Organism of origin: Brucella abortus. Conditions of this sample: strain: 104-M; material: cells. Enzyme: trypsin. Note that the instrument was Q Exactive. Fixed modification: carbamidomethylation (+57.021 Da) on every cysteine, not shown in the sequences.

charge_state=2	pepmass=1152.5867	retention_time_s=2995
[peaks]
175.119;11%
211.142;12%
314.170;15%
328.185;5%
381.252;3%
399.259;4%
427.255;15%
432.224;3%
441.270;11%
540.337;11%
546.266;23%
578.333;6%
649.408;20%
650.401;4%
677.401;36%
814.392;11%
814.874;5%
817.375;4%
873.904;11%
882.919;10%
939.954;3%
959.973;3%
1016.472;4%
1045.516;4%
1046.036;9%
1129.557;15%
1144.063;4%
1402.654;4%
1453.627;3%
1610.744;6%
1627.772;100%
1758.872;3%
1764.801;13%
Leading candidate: VDVLLHPQSADIAQGVDNAADR
Confidence in the match: 99%
Modified residues: none
Molecular formula: C97H158N30O35
Calculated monoisotopic mass: 2303.1506 Da
Matched intensity: 83%
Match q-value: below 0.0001
Protein match: Methionine adenosyltransferase (metK, Q57AA5)
Position in protein: 121-142
Protein's organism: Brucella abortus
Neutral mass: 2303.159 Da
Matched peaks: y(1)+ (175.12); y(4)+ (432.22); y(5)+ (546.27); y(8)+ (817.38); y(10)+ (1016.47); y(11)+ (1129.56); y(14)+ (1402.65); y(16)+ (1627.77); y(16)++ (814.39); y(17)+ (1764.80); y(17)++ (882.92); y(20)++ (1045.52); b(3)+ (314.17); b(4)+ (427.26); b(5)+ (540.34); b(6)+ (677.40); b(17)+ (1758.87); y(16)-NH3+ (1610.74); y(17)-H2O++ (873.90); a(4)+ (399.26); parent-NH3++ (1144.06); int. DVL (328.19); int. DVLL (441.27)